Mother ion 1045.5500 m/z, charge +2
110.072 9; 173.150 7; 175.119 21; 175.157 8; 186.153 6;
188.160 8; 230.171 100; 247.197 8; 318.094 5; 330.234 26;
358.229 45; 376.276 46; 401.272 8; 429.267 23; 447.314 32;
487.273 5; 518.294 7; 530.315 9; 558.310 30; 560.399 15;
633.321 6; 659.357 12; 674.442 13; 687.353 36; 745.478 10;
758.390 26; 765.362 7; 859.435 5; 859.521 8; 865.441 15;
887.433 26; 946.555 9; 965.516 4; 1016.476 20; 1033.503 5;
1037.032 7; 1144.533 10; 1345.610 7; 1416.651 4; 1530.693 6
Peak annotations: 230.171 -> intact tag; 376.276 -> y1; 358.229 -> b1; 687.353 -> b4; 447.314 -> y2; 558.310 -> b3; 887.433 -> b6; 758.390 -> b5; 330.234 -> a1; 429.267 -> b2; 1016.476 -> b7; 560.399 -> y3; 674.442 -> y4; 659.357 -> a4; 745.478 -> y5; 1144.533 -> b8; 946.555 -> y7; 530.315 -> a3; 859.521 -> y6; 401.272 -> a2; 1345.610 -> b10; 1037.032 -> p-17^2+; 1530.693 -> b12; 859.435 -> a6; 1416.651 -> b11
Putative peptide: [TMT6plex]-QAEEAEEQSNANLAK[TMT6plex] - 99%
Modified residues: a TMT 6/10/11-plex tag on the N-terminus and a TMT 6/10/11-plex tag on K15 | Calculated monoisotopic mass: 2089.0693 Da | Precursor mass error: +7.7 ppm | Share of listed intensity explained: 81% | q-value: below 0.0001 | Measured neutral mass: 2089.085 Da

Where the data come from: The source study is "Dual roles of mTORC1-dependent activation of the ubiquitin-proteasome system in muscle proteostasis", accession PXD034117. Sampled organism(s): Mus musculus. Protein cleavage by trypsin. The mass spectrometer was Q Exactive HF.